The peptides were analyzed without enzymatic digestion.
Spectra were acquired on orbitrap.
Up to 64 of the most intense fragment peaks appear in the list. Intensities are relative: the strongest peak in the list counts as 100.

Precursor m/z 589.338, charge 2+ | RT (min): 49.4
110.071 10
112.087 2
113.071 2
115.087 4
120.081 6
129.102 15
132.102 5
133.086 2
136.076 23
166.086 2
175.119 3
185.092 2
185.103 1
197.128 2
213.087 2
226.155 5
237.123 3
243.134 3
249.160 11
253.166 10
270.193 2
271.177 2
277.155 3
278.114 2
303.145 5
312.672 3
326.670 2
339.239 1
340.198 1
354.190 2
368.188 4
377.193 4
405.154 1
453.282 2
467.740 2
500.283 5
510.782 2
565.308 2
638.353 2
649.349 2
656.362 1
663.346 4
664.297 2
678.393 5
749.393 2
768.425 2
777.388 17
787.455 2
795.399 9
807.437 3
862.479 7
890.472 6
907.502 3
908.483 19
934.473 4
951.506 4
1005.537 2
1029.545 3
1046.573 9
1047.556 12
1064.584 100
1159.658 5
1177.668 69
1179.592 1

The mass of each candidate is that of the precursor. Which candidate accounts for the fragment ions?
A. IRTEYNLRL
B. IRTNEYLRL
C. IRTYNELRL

A, i.e. IRTEYNLRL.

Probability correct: 99%
Interpreted peaks: 112.087: R-17 immonium | 132.102: y1 | 136.076: Y immonium | 253.166: b2-17 | 270.193: b2 | 271.177: y2-17 | 278.114: int. YN | 500.283: b4 | 663.346: b5 | 678.393: y5 | 749.393: a6 | 777.388: b6 | 807.437: y6 | 862.479: a7 | 890.472: b7 | 908.483: y7 | 1029.545: b8-17 | 1046.573: b8 | 1047.556: y8-17 | 1064.584: y8 | 1177.668: prec